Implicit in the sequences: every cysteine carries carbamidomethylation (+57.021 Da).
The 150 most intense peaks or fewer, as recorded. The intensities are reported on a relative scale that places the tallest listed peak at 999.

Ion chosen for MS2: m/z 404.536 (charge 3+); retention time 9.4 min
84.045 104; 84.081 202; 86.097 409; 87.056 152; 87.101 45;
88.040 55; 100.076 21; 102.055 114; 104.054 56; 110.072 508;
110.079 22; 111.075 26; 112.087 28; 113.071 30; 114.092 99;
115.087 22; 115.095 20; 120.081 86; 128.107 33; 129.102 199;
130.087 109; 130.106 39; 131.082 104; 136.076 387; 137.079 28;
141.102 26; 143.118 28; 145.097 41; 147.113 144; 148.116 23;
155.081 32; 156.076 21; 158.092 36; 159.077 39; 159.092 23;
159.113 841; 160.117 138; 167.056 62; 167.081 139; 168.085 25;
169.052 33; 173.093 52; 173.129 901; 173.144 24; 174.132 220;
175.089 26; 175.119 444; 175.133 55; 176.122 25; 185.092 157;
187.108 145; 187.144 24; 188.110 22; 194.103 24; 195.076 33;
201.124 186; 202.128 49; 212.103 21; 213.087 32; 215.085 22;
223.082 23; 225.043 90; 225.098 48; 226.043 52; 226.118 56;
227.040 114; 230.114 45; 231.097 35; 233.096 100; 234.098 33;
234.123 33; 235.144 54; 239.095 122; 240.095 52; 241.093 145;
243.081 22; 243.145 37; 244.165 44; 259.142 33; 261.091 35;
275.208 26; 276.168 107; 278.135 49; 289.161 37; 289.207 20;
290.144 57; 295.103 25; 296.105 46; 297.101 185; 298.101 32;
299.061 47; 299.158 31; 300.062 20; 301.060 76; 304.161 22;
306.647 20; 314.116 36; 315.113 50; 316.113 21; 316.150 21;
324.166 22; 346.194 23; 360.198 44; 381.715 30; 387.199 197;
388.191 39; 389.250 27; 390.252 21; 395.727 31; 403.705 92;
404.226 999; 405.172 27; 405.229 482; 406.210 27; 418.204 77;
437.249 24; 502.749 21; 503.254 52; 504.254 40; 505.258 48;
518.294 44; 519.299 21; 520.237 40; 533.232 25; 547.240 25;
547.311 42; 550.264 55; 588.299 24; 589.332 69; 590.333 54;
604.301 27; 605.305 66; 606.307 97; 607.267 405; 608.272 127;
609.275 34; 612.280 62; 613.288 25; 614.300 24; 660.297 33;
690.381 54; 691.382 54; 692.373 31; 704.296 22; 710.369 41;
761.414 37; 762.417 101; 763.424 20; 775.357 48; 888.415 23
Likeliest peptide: HSVLYGHENR - secure, 99%
PTMs: none | Theoretical neutral mass: 1210.5843 Da
Peak assignments: 175.119 -> y1, 289.161 -> y2, 418.204 -> y3, 278.135 -> y4(2+), 612.280 -> y5, 306.647 -> y5(2+), 225.098 -> b2, 324.166 -> b3, 437.249 -> b4, 158.092 -> y1-NH3, 84.045 -> imm(E-H2O), 86.097 -> imm(L/I), 87.056 -> imm(N), 102.055 -> imm(E), 110.072 -> imm(H), 112.087 -> imm(R-NH3), 136.076 -> imm(Y), 87.101 -> imm(L/I) M+1, 111.075 -> imm(H) M+1, 137.079 -> imm(Y) M+1, 176.122 -> y1 M+1, 613.288 -> y5 M+1

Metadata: The protease here was trypsin. Ion dissociation was performed by HCD.